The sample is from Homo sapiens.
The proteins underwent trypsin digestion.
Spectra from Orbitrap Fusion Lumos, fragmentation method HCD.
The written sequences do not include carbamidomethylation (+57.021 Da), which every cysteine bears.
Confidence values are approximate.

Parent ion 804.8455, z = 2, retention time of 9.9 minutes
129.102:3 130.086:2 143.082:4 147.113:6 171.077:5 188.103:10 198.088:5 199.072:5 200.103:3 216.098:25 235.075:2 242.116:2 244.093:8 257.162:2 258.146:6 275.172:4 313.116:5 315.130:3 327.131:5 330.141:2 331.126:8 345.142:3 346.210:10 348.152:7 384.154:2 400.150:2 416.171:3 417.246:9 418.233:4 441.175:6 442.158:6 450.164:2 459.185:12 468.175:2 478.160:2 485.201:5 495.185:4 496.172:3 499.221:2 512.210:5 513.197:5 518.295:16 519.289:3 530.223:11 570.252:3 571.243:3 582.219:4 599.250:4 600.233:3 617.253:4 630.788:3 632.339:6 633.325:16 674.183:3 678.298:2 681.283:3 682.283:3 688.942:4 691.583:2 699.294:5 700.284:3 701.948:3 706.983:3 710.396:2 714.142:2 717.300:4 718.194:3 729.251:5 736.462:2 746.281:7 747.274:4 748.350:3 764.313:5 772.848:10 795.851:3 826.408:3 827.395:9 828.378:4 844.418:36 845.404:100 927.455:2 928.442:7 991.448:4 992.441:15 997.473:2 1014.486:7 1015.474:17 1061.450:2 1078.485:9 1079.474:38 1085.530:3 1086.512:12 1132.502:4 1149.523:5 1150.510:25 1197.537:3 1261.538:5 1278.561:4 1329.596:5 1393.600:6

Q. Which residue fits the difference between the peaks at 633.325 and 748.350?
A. With a residue mass of 115.027, aspartate (D) matches the gap of 115.025.

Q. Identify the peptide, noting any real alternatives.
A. NTDQASM[Oxidation]PDN[Deamidated]TAAQK
ID confidence: 98%

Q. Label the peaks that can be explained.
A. 147.113 is y1, 275.172 is y2, 346.210 is y3, 417.246 is y4, 518.295 is y5, 633.325 is y6, 748.350 is y7, 845.404 is y8, 992.441 is y9, 1079.474 is y10, 1150.510 is y11, 1278.561 is y12, 1393.600 is y13, 216.098 is b2, 331.126 is b3, 459.185 is b4, 530.223 is b5, 617.253 is b6, 129.102 is y1-18, 130.086 is y1-17, 257.162 is y2-18, 258.146 is y2-17, 827.395 is y8-18, 828.378 is y8-17, 928.442 is y9-64, 1015.474 is y10-64, 1061.450 is y10-18, 1086.512 is y11-64, 1132.502 is y11-18, 1261.538 is y12-17, 630.788 is y12-18^2, 1329.596 is y13-64, 198.088 is b2-18, 199.072 is b2-17, 313.116 is b3-18, 441.175 is b4-18, 442.158 is b4-17, 512.210 is b5-18, 513.197 is b5-17, 599.250 is b6-18, 600.233 is b6-17, 746.281 is b7-18, 188.103 is a2, 772.848 is p-64^2, 795.851 is p-18^2, 143.082 is internal AA, 200.103 is internal QA, 235.075 is internal SM[Oxidation], 244.093 is internal DQ, 315.130 is internal DQA, 327.131 is internal TDQ-18, 345.142 is internal TDQ

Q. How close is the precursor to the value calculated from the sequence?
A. The theoretical m/z is 804.8439, which gives an error of +1.9 ppm.

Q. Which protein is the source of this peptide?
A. Myosin-11 (MYH11, P35749), residues 366 to 380 (not unique: other genes encoding it, 1).